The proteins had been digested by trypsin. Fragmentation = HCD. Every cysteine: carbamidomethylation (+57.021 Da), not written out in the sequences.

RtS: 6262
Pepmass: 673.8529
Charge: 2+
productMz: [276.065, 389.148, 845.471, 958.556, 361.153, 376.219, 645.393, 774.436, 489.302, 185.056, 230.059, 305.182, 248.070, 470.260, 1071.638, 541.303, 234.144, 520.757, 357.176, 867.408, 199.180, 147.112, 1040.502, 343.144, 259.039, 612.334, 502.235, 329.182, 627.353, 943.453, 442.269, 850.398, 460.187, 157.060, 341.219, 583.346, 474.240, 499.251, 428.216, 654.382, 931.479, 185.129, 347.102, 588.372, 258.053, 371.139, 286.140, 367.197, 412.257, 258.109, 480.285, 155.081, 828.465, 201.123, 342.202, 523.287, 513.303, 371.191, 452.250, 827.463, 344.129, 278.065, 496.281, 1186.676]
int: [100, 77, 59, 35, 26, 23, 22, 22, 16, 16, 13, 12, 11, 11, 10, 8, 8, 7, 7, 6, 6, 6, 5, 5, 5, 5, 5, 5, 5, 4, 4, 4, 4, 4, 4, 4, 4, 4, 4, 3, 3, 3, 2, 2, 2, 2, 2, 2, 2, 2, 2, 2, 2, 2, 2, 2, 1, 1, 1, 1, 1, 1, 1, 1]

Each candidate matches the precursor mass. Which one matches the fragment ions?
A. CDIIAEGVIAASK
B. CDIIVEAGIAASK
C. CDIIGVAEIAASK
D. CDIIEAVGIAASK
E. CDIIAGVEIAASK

Final answer: A, CDIIAEGVIAASK.

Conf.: very strong, 99%
Assigned peaks: 147.112: y1, 185.129: internal-IA, 234.144: y2, 248.070: a2, 258.053: b2-H2O, 258.109: internal-AEG, 276.065: b2, 286.140: internal-EGV, 305.182: y3, 341.219: internal-GVIA, 342.202: internal-DII, 357.176: internal-AEGV, 361.153: a3, 371.139: b3-H2O, 371.191: internal-IAEG, 376.219: y4, 389.148: b3, 474.240: a4, 489.302: y5, 502.235: b4, 588.372: y6, 645.393: y7, 774.436: y8, 827.463: y9-H2O, 845.471: y9, 958.556: y10, 1071.638: y11, 1186.676: y12